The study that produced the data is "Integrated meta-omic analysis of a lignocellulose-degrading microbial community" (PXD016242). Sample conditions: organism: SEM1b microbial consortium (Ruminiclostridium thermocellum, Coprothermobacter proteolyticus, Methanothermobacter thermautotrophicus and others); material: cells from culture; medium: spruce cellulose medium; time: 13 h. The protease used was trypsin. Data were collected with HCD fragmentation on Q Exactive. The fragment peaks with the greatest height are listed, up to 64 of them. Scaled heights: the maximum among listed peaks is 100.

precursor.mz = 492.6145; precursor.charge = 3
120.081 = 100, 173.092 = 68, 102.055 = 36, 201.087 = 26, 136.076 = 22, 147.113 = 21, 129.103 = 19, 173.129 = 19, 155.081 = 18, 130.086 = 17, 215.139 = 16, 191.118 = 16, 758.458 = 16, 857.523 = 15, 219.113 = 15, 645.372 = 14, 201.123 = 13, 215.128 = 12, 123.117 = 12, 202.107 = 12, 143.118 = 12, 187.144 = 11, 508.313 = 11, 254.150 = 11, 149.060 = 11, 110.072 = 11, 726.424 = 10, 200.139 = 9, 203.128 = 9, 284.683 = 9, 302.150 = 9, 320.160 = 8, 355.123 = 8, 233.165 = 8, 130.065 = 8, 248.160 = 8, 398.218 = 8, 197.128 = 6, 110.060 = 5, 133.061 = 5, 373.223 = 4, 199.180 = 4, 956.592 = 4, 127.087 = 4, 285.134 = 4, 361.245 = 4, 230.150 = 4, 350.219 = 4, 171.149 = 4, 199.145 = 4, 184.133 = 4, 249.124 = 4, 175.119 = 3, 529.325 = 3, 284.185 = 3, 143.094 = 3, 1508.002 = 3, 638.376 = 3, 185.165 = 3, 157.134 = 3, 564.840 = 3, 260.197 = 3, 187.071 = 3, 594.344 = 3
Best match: AEFATVVLHFLTK
How sure: 0.99
Other contenders: none
Modifications: none
Chemical formula: C71H110N16O18
Error: +2.2 ppm
Bonds covered: 11 of 12
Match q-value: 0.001
From protein: Cell surface glycoprotein 1 (olpB, Q06852)
Species: Acetivibrio thermocellus
Order taken from the database: A1-E2
Explained peaks: immonium F 120.081, a2 173.092, immonium E 102.055, b2 201.087, y1 147.113, y1-H2O 129.103, internal TV-CO 173.129, y1-NH3 130.086, internal LT 215.139, internal FA-CO 191.118, y6 758.458, y7 857.523, internal FA 219.113, y5 645.372, internal TV 201.123, internal LT-CO 187.144, y4 508.313, immonium H 110.072, a3 320.160, y2 248.160, internal LHF 398.218, internal LT-H2O 197.128, y8 956.592, internal HF 285.134, y3 361.245, y2-H2O 230.150, internal VLH 350.219, internal VV-CO 171.149, internal VV 199.145, y9^2+ 529.325, y11^2+ 638.376, y10^2+ 564.840